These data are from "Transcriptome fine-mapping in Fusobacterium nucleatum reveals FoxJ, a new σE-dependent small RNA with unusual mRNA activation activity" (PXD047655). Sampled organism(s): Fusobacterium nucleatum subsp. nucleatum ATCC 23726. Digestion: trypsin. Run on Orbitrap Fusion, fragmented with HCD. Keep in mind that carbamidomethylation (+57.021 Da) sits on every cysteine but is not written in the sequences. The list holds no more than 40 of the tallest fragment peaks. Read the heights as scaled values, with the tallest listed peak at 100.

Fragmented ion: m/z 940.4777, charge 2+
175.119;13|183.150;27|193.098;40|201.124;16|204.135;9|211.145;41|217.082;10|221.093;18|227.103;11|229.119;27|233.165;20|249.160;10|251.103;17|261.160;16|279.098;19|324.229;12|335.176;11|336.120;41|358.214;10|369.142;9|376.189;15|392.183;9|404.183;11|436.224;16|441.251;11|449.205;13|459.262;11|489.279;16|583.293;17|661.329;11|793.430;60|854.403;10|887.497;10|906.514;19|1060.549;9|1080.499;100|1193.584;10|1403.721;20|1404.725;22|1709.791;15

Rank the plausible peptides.
LFDTPLIPEVCICFR
Match probability: 99%

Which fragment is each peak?
175.119: y1 | 233.165: a2 | 261.160: b2 | 324.229: internal PLI | 376.189: b3 | 854.403: y6 | 1080.499: y8 | 1193.584: y9 | 1403.721: y11 | 1404.725: y11 isotope

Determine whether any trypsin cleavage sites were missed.
Missed cleavages: none.

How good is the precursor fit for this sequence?
The m/z calculates to 940.4759, so the error is +1.9 ppm.